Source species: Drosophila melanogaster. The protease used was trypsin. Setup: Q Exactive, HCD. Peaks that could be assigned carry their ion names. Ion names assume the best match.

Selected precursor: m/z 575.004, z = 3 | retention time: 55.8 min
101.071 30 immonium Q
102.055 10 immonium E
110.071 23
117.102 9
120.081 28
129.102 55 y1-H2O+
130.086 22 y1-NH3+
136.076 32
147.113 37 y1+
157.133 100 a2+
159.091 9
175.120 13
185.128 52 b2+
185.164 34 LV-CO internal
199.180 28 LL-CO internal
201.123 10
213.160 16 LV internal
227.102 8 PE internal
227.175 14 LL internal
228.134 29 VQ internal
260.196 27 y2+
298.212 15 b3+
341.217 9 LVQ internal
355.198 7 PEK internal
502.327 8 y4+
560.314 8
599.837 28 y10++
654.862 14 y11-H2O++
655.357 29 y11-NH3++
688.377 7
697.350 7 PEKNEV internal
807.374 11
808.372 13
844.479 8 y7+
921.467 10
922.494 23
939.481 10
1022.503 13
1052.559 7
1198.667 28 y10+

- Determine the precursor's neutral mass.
  That works out to 1721.990 Da: (m/z − 1.00728) × 3.

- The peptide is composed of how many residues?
  A total of 15 residues.

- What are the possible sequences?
  ALLVQPEKNEVLEIK, 99%

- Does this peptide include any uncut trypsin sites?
  1, namely after K8.

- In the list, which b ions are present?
  b2 and b3.

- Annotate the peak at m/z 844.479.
  Peak at m/z 844.479, assigned y7+: the last 7 residues (NEVLEIK), charge 1+.

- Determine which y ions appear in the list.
  y1, y2, y4, y7 and y10.